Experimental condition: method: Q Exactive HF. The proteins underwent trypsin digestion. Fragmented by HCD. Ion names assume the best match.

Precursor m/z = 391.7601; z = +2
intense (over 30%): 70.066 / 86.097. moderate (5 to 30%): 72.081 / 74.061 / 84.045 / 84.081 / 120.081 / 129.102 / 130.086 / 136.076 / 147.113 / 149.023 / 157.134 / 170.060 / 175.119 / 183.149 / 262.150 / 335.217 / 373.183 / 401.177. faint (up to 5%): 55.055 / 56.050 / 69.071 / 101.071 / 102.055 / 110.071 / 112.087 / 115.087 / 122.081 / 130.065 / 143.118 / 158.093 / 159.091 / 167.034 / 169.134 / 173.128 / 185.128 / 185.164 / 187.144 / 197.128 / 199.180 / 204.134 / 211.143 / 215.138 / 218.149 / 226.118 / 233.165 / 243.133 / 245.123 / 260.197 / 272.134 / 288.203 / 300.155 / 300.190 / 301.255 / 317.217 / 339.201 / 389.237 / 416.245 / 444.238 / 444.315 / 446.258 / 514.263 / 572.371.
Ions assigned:
* 147.113 = y1+ +K
* 218.149 = y2+ +A
* 444.315 = y4+ +LL
* 572.371 = y5+ +Q
* 335.217 = y6++ +P
* 211.143 = b2+ +LP
* 339.201 = b3+ +Q
* 129.102 = y1-H2O+
* 130.086 = y1-NH3+
* 183.149 = a2+
* 157.134 = internal-LA-CO
* 185.128 = internal-LA
* 226.118 = internal-PQ
* 70.066 = imm. P
* 84.045 = imm. Q-NH3
* 84.081 = imm. K-NH3
* 86.097 = imm. L/I
* 101.071 = imm. Q
Top candidate: LPQLLAK, confident
Mods: none; Elemental formula: C37H67N9O9; Mass error: -0.7 ppm; Matched intensity: 55%; Cleavages seen: 5 of 6; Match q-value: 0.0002; Source protein: Helicase C-terminal domain-containing protein (PANT1444_LOCUS19055, A0A7S0I0Q7); Protein positions: 64-70; Residues the ladder does not order: none
Probably co-isolated: RDELTLEGIK (3+, m/z 391.89): y2+ 260.197, b2+ 272.134, y3+ 317.217, b3+ 401.177, y4+ 446.258, b4+ 514.263